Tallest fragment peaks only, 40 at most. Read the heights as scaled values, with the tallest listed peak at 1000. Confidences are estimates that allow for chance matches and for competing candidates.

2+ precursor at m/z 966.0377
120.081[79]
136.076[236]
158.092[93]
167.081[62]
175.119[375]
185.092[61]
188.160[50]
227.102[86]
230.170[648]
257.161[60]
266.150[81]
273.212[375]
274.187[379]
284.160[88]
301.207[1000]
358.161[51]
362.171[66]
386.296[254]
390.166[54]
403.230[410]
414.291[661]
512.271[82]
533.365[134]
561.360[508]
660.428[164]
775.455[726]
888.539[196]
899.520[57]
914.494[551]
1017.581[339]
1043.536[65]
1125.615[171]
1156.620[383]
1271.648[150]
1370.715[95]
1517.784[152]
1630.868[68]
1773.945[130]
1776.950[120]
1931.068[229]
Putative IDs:
  [TMT6plex]-AIFVDLEPSVIDEVR - medium
  [TMT6plex]-AIFVDLEPTVVDEVR - very low
Different peptides fit this precursor.
Precursor neutral mass: 1930.061 Da
Annotated peaks under the best match:
301.207: b1
775.455: b5
414.291: b2
230.170: whole tag
914.494: y8
561.360: b3
403.230: y3
1156.620: y10
274.187: y2
175.119: y1
273.212: a1
1017.581: b7
386.296: a2
1931.068: precursor
888.539: b6
660.428: b4
1517.784: y13
1271.648: y11
533.365: a3
1370.715: y12
158.092: y1-NH3
284.160: internal-PSV
227.102: internal-EP
512.271: internal-PSVID
266.150: internal-PSV-H2O
120.081: F immonium
1630.868: y14
362.171: internal-FVD
1043.536: y9
167.081: internal-PS-H2O
185.092: internal-PS
257.161: y2-NH3
358.161: internal-DLE

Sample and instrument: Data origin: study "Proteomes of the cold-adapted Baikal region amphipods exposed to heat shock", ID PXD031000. Recorded for this sample: organism: Eulimnogammarus cyaneus; material: whole body; mixed conditions: heat shock (24.6 °C, 24 h), control 6 °C before and after exposition, pooled reference. Digested with trypsin. Acquisition was done on Q Exactive. Processing: isotope clusters collapsed and converted to charge 1; other peaks left as measured.